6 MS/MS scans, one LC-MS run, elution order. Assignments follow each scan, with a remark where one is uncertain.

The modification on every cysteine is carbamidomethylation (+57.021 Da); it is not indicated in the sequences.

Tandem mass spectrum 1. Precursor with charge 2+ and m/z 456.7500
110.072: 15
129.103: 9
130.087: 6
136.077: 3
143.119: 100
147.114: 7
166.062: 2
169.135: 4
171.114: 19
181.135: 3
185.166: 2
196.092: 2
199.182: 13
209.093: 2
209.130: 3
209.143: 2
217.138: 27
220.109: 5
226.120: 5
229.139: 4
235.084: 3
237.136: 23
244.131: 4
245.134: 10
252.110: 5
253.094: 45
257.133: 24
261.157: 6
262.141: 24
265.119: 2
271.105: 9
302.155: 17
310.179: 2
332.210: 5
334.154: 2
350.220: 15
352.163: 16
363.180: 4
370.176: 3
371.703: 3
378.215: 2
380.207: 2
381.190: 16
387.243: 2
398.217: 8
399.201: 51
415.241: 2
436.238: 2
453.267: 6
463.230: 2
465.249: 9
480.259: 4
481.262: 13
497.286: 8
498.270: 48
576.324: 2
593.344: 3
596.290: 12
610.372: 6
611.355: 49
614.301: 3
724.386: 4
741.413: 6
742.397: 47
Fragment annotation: y1 at 147.114; y2 at 262.141; y3 at 399.201; y4 at 498.270; y5 at 611.355; y6 at 742.397; y6++ at 371.703; b2 at 171.114; b3 at 302.155; b4 at 415.241; y1-H2O at 129.103; y1-NH3 at 130.087; y2-H2O at 244.131; y3-H2O at 381.190; y4-H2O at 480.259; a2 at 143.119; a4 at 387.243; internal LM-CO at 217.138; internal VH at 237.136; internal LM at 245.134; internal HN[+0.9840] at 253.094; internal LVH at 350.220; internal VHN[+0.9840] at 352.163; internal LVHN[+0.9840] at 465.249; internal MLVH at 481.262; H immonium at 110.072
Assignment: GLMLVHN[+0.9840]K (strong)
Observed mass: 911.485 Da

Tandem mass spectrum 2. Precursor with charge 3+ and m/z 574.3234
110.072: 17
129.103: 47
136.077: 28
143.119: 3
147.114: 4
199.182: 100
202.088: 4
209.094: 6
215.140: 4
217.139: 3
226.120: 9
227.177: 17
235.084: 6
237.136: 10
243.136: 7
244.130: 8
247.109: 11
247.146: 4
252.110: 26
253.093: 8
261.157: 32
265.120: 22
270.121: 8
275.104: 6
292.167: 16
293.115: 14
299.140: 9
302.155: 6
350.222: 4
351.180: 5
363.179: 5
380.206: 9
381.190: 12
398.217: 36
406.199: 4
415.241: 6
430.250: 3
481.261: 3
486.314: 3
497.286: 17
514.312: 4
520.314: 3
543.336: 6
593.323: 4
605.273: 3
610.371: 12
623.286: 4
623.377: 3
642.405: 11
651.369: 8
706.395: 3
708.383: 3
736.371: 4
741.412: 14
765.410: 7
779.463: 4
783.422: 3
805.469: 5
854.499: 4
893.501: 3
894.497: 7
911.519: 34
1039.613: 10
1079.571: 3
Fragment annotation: y1 at 147.114; y2 at 261.157; y3 at 398.217; y4 at 497.286; y5 at 610.371; y6 at 741.412; y7 at 854.499; y8 at 911.519; y9 at 1039.613; y9++ at 520.314; b2 at 244.130; y1-H2O at 129.103; y3-H2O at 380.206; y3-NH3 at 381.190; y8-NH3 at 894.497; b2-H2O at 226.120; internal GLM at 302.155; internal LVH at 350.222; internal VHN at 351.180; internal GLML at 415.241; internal KGLM at 430.250; internal MLVH at 481.261; H immonium at 110.072; Y immonium at 136.077
Assignment: [+43.0058]-TVKYFKGLMLVHNK (strong)
Observed mass: 1719.948 Da

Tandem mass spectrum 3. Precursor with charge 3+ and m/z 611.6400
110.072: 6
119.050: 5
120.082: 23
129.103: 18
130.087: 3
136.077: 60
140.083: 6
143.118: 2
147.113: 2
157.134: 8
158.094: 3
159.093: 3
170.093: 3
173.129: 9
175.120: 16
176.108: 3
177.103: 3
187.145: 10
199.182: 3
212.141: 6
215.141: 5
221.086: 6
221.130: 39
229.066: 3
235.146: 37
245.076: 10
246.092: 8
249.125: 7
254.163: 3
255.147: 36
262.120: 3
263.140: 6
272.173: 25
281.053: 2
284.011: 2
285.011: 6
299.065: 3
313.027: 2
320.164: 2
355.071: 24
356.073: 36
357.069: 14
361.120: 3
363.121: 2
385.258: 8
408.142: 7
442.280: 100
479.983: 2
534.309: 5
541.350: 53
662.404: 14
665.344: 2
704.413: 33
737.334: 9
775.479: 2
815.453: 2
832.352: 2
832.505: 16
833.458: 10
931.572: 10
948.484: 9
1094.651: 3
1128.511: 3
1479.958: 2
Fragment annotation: y1 at 175.120; y2 at 272.173; y3 at 385.258; y4 at 442.280; y5 at 541.350; y6 at 704.413; y7 at 833.458; y8 at 948.484; b2 at 263.140; b9 at 1128.511; y1-NH3 at 158.094; y2-H2O at 254.163; y2-NH3 at 255.147; y7-H2O at 815.453; a2 at 235.146; internal TF-CO at 221.130; internal DE at 245.076; internal NM at 246.092; internal TF at 249.125; internal FN at 262.120; internal YVG at 320.164; internal NMD at 361.120; internal DEY at 408.142; F immonium at 120.082; Y immonium at 136.077
Assignment: YVKTFNMDEYVGLPR as its M+1 isotope (weak); else YVKTFN[+0.9840]MDEYVGLPR (very weak)
Either deamidation, or the instrument picked a heavier isotope.
Observed mass: 1831.898 Da (M+1 peak)

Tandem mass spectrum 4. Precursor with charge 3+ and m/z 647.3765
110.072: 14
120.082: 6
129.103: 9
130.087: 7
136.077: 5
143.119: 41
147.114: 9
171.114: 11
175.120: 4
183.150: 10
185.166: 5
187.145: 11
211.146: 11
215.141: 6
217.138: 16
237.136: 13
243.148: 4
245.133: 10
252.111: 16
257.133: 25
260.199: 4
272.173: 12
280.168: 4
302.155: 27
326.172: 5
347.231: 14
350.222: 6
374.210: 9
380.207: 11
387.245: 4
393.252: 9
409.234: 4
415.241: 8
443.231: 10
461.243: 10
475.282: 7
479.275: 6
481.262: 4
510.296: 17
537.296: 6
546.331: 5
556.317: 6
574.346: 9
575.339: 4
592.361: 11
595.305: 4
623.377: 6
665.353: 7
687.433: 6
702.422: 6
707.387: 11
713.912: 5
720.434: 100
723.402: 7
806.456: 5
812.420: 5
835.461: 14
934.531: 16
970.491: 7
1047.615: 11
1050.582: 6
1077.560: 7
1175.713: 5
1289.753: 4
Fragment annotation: y1 at 147.114; y2 at 260.199; y3 at 347.231; y4 at 510.296; y5 at 623.377; y6 at 720.434; y7 at 835.461; y8 at 934.531; y9 at 1047.615; y10 at 1175.713; y11 at 1289.753; y12++ at 713.912; b2 at 171.114; b3 at 302.155; b4 at 415.241; y1-H2O at 129.103; y1-NH3 at 130.087; y6-H2O at 702.422; y7-H2O++ at 409.234; a2 at 143.119; a4 at 387.245; internal PL-CO at 183.150; internal PL at 211.146; internal LM-CO at 217.138; internal VH at 237.136; internal NK at 243.148; internal LM at 245.133; internal HN at 252.111; internal DPL at 326.172; internal LVH at 350.222; internal PLY at 374.210; internal HNK at 380.207; internal PLYS at 461.243; internal VHNK at 479.275; internal MLVH at 481.262; H immonium at 110.072; Y immonium at 136.077
Assignment: GLMLVHNKLVDPLYSIK (very strong)
Observed mass: 1939.108 Da

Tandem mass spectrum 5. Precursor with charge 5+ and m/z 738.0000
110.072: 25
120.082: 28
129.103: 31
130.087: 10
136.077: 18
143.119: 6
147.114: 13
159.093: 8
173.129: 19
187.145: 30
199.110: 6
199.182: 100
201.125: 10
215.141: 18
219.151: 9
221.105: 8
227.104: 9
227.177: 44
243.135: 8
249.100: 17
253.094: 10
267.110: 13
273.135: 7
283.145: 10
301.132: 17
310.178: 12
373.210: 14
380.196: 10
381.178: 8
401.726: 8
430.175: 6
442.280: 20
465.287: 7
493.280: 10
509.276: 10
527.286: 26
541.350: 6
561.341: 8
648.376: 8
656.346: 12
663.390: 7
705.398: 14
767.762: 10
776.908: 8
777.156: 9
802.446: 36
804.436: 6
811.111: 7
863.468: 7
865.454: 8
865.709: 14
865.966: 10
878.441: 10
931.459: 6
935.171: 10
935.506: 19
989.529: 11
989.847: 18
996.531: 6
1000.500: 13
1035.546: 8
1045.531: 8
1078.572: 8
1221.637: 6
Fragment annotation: y1 at 147.114; y3 at 373.210; y5 at 527.286; y20+++ at 811.111; y25+++ at 989.847; b2 at 227.177; y1-H2O at 129.103; y1-NH3 at 130.087; y5-H2O at 509.276; a2 at 199.182; internal LEH at 380.196; internal PGPE at 381.178; internal EHY at 430.175; internal ILEH at 493.280; H immonium at 110.072; F immonium at 120.082; Y immonium at 136.077; W immonium at 159.093
Assignment: LIILEHYSQASEWAAKYIRN[+0.9840]RIIQFNPGPEK (very weak); else LIILEHYSQASEWAAKYIRNRIIQFN[+0.9840]PGPEK (very weak); else LIILEHYSQASEWAAKYIRNRIIQ[+0.9840]FNPGPEK (very weak); else LIILEHYSQ[+0.9840]ASEWAAKYIRNRIIQFNPGPEK (very weak)
Positional isomers that this scan does not fully resolve.
Observed mass: 3684.964 Da

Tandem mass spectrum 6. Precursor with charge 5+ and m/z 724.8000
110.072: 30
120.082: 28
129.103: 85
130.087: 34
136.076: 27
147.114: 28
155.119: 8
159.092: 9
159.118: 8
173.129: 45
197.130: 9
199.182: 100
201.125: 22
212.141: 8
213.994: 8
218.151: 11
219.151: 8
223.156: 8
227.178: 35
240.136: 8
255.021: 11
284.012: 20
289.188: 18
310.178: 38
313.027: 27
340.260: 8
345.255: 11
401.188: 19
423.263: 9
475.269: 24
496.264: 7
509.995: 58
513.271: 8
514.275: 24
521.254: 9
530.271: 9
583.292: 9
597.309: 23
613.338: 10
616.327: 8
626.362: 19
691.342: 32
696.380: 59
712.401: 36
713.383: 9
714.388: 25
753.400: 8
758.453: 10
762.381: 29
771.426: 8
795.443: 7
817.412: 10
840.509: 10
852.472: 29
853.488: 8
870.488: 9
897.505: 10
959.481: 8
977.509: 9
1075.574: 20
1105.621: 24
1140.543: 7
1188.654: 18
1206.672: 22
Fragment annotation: y1 at 147.114; y2 at 310.178; y3 at 423.263; y6 at 712.401; y7 at 840.509; y10 at 1105.621; y11 at 1206.672; b2 at 197.130; b6 at 613.338; b7 at 714.388; b9 at 870.488; y1-H2O at 129.103; y1-NH3 at 130.087; y11-H2O at 1188.654; b7-H2O at 696.380; b8-H2O at 795.443; b9-H2O at 852.472; internal ILI at 340.260; internal PTMA at 401.188; internal PTMAL at 514.275; H immonium at 110.072; F immonium at 120.082; Y immonium at 136.076
Assignment: VPTMALTVGVGTVMDAREVM[+15.9949]ILITGAHKAFALYK (weak); else VPTMALTVGVGTVM[+15.9949]DAREVMILITGAHKAFALYK (weak)
Positional isomers that this scan does not fully resolve.
Observed mass: 3618.964 Da

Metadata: The sample under study is from Homo sapiens. For digestion, trypsin was used. Precursors were fragmented using HCD.